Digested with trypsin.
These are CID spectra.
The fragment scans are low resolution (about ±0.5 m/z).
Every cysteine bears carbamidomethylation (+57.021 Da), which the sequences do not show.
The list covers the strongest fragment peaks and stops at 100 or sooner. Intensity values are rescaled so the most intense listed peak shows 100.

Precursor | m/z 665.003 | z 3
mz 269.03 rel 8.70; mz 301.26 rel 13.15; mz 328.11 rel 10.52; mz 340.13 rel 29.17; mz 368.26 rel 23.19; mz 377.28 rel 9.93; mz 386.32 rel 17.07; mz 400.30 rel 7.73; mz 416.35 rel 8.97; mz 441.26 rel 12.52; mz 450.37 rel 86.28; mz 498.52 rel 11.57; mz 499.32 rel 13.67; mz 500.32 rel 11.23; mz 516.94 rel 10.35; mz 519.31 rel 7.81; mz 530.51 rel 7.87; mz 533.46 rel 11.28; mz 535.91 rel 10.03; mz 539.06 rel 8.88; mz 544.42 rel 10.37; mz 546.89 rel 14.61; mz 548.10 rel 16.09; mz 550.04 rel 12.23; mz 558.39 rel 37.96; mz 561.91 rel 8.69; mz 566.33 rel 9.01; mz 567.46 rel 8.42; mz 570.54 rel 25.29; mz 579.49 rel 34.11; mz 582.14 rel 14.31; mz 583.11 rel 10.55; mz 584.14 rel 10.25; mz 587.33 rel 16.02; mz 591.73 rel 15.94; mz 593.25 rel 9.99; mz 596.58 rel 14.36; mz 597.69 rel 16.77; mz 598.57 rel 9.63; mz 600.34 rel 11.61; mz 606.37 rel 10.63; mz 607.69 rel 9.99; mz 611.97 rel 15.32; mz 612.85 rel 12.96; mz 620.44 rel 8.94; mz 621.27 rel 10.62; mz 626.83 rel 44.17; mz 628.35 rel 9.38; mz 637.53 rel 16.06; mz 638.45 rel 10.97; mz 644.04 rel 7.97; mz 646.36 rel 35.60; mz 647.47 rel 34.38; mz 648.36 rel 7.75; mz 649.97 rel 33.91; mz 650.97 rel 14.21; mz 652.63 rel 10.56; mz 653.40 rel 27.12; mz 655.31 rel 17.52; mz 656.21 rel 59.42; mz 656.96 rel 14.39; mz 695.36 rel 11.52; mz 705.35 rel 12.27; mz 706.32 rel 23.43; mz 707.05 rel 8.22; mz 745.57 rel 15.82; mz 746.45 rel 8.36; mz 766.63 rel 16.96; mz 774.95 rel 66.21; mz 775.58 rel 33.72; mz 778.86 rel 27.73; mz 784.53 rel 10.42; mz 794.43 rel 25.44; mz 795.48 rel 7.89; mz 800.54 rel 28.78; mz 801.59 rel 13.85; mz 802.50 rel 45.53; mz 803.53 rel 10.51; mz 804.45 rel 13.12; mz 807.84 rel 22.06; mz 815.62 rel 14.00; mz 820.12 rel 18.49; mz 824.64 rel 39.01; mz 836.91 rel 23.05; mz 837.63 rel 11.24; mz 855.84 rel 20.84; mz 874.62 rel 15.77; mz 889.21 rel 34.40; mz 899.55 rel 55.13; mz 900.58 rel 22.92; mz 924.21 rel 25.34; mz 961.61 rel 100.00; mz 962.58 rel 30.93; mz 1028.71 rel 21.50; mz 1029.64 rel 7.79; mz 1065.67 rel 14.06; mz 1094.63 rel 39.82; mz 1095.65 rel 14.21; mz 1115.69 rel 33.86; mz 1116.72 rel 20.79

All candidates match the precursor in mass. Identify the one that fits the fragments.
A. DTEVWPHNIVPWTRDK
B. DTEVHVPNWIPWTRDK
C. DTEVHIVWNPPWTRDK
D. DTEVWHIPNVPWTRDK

Choice C (DTEVHIVWNPPWTRDK).

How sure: firm
Peak assignments: 519.31: y4, 705.35: y5, 802.50: y6, 899.55: y7, 450.37: y7^2, 600.34: y9^2, 649.97: y10^2, 774.95: y12^2, 824.64: y13^2, 889.21: y14^2, 626.83: y15^3, 695.36: b6, 794.43: b7, 1094.63: b9, 548.10: b9^2, 596.58: b10^2, 924.21: b15^2, 400.30: y3-H2O, 795.48: b7 isotope, 803.53: y6 isotope, 900.58: y7 isotope, 1095.65: b9 isotope